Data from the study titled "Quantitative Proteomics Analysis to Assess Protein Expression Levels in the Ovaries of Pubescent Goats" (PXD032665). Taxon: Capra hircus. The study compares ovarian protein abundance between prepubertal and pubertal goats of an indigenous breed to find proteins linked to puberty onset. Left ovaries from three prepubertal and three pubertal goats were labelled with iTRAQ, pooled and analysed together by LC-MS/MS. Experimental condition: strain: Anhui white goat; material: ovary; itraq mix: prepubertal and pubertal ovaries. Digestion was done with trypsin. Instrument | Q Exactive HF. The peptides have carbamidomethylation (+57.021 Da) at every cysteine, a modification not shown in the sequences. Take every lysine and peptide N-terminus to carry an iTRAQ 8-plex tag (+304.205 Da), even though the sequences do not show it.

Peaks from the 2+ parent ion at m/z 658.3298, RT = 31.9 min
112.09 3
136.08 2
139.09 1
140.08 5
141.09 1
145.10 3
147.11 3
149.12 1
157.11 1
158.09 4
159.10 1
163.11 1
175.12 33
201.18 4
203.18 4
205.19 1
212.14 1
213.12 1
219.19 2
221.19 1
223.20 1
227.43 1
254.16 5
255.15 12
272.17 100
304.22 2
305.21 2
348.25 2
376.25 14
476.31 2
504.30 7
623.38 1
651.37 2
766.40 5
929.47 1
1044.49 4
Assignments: 112.09 immonium R-NH3, 136.08 immonium Y, 157.11 y1-H2O, 158.09 y1-NH3, 175.12 y1, 254.16 y2-H2O, 255.15 y2-NH3, 272.17 y2, 305.21 whole tag, 348.25 a1, 376.25 b1, 476.31 a2, 504.30 b2, 623.38 a3, 651.37 b3, 766.40 b4, 929.47 b5, 1044.49 b6
First choice: AQFDYDPR [confident, 99%]
Mods: only the fixed ones
Molecular formula: C52[13C]7H86N15[15N]O18
Backbone bonds with an ion: 7 of 7
Protein match: 55 kDa erythrocyte membrane protein (MPP1, A0A452ELI7)
Protein positions: 165-172
Residues whose order the peaks leave open: none